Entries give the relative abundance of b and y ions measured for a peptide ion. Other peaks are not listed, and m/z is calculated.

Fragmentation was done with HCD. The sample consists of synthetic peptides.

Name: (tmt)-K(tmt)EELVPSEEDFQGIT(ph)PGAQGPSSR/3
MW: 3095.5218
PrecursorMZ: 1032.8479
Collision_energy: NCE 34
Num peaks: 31
175.119 8 y1+
262.151 5 y2+
294.218 2 b1++
358.739 5 b2++
423.260 38 b3++
428.717 8 y9++
446.236 10 y4+
479.802 54 b4++
503.257 25 y5+
529.337 79 b5++
577.863 3 b6++
587.428 7 b1+
621.379 5 b7++
631.316 14 y6+
685.900 13 b8++
702.353 8 y7+
716.471 5 b2+
750.422 11 b9++
759.374 11 y8+
807.935 66 b10++
845.513 14 b3+
856.427 100 y9+
881.469 16 b11++
945.498 17 b12++
958.597 30 b4+
974.009 17 b13++
1057.666 61 b5+
1207.547 7 y12+
1241.751 3 b7+
1370.793 4 b8+
1614.863 3 b10+

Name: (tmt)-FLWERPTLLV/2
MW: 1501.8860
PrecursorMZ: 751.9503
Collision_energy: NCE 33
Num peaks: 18
118.086 2 y1+
231.170 22 y2+
377.239 62 b1+
481.276 47 b5++
490.323 38 b2+
529.803 2 b6++
542.355 11 y5+
580.327 14 b7++
636.869 49 b8++
676.402 23 b3+
693.411 100 b9++
698.456 26 y6+
805.445 28 b4+
827.499 12 y7+
961.546 8 b5+
1013.578 30 y8+
1126.662 38 y9+
1272.730 4 b8+

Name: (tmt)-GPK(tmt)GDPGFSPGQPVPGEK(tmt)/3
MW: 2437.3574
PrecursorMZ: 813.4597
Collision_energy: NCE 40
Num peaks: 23
287.192 4 b1+
330.200 10 y4++
376.276 13 y1+
399.766 1 b4++
457.279 75 b5++
505.318 5 y2+
534.316 9 b7++
562.340 14 y3+
607.850 9 b8++
651.366 12 b9++
659.393 100 y4+
728.403 6 b11++
741.502 3 b3+
758.461 10 y5+
792.433 6 b12++
798.524 2 b4+
855.514 16 y6+
913.551 35 b5+
1067.625 3 b7+
1137.646 2 y9+
1214.693 4 b8+
1301.725 4 b9+
1455.800 1 b11+

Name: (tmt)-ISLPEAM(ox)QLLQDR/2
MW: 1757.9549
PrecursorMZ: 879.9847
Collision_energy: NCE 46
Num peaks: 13
175.119 76 y1+
290.146 8 y2+
343.254 64 b1+
418.204 8 y3+
430.286 100 b2+
531.289 9 y4+
543.370 55 b3+
640.423 3 b4+
644.373 8 y5+
769.466 30 b5+
772.431 9 y6+
840.503 17 b6+
987.538 1 b7+

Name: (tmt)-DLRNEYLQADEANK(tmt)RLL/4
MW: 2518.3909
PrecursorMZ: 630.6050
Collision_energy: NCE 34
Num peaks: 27
132.102 4 y1+
245.186 3 y2+
307.695 17 b3++
345.197 84 b1+
364.716 6 b4++
379.776 4 y4++
401.287 3 y3+
429.238 29 b5++
458.281 5 b2+
472.316 43 y6++
510.769 22 b6++
536.837 100 y7++
567.311 23 b7++
594.351 12 y8++
629.869 24 y9++
666.859 12 b9++
688.046 10 y15+++
693.899 34 y10++
707.044 6 b14+++
724.373 85 b10++
725.741 88 y16+++
750.441 24 y11++
788.894 12 b11++
824.412 4 b12++
831.972 18 y12++
896.494 4 y13++
953.515 5 y14++

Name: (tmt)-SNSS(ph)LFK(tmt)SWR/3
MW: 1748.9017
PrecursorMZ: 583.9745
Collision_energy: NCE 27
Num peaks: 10
175.119 27 y1+
317.202 3 b1+
361.198 10 y2+
403.248 18 y4++
448.230 8 y3+
476.782 22 y5++
533.324 100 y6++
616.823 3 y7++
651.847 18 b7++
788.402 9 b9++

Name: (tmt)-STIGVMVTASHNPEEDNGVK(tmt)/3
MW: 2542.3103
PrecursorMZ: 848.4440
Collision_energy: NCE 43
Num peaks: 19
317.202 19 b1+
376.276 53 y1+
418.250 30 b2+
475.344 10 y2+
531.334 23 b3+
532.366 20 y3+
588.355 73 b4+
646.409 30 y4+
687.424 100 b5+
714.379 1 b12++
761.435 10 y5+
818.464 69 b6+
890.478 9 y6+
917.533 23 b7+
1018.580 12 b8+
1089.618 6 b9+
1116.573 14 y8+
1176.650 6 b10+
1230.616 2 y9+

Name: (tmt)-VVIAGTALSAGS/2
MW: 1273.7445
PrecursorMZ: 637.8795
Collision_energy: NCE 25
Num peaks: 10
163.071 9 y2+
321.140 26 y4+
434.225 6 y5+
541.391 13 b3+
612.428 15 b4+
669.450 9 b5+
770.497 35 b6+
841.534 100 b7+
954.619 56 b8+
1041.651 26 b9+

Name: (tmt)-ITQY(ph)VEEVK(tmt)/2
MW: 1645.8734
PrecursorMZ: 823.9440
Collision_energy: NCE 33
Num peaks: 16
343.254 100 b1+
376.276 88 y1+
444.302 34 b2+
475.344 44 y2+
572.361 20 b3+
604.387 26 y3+
652.820 2 y8++
733.429 23 y4+
832.498 19 y5+
914.459 11 b5+
1043.501 13 b6+
1075.527 11 y6+
1172.544 19 b7+
1203.586 4 y7+
1271.612 14 b8+
1304.634 32 y8+

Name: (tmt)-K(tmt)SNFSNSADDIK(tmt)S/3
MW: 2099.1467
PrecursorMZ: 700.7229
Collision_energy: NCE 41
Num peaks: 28
106.050 1 y1+
294.218 16 b1++
337.734 19 b2++
394.755 100 b3++
463.308 97 y2+
468.289 41 b4++
511.805 46 b5++
568.827 70 b6++
576.392 85 y3+
587.428 31 b1+
612.343 22 b7++
647.861 8 b8++
674.460 6 b2+
691.419 36 y4+
705.375 21 b9++
762.888 44 b10++
788.503 18 b3+
806.446 25 y5+
819.430 4 b11++
877.483 13 y6+
935.571 8 b4+
964.515 12 y7+
1022.604 6 b5+
1078.558 5 y8+
1136.646 7 b6+
1165.590 6 y9+
1409.743 4 b9+
1524.769 6 b10+